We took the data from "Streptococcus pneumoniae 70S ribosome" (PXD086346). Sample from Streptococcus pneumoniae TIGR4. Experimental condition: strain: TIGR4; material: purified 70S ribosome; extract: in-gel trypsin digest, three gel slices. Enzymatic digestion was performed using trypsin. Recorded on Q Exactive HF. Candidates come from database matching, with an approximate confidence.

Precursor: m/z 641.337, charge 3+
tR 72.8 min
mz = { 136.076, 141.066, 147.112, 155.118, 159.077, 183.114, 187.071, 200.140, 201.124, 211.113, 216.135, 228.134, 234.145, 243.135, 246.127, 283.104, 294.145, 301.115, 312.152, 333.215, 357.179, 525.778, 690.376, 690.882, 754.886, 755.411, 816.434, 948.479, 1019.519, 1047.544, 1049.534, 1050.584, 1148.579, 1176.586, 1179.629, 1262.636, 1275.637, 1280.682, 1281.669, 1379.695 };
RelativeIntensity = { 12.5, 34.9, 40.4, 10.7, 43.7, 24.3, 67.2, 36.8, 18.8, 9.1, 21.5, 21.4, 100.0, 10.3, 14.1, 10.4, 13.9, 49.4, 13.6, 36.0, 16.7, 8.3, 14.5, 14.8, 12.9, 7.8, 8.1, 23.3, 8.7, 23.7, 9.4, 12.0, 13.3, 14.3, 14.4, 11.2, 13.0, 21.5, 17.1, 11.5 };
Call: GENLEVTEAIRDYVVSK (confidence 0.99)
Mods: none
Chemical formula: C83H136N22O30
Theoretical neutral mass: 1920.9793 Da
Bonds covered: 10 of 16
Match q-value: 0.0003
Protein: Ribosome hibernation promoting factor (yfiA, A0A0H2US65)
Protein's organism: Streptococcus pneumoniae
Measured neutral mass: 1920.989 Da
Identified fragments:
136.076  Imm-Y
147.112  y1
159.077  a2
183.114  internal VT-H2O
187.071  b2
200.140  internal NL-CO
201.124  internal VT
216.135  y2-H2O
228.134  internal NL
234.145  y2
243.135  internal LE
283.104  b3-H2O
301.115  b3
333.215  y3
357.179  internal ENL
690.376  y12++
690.882  y12++ iso1
754.886  y13++
1050.584  y9
1179.629  y10
1280.682  y11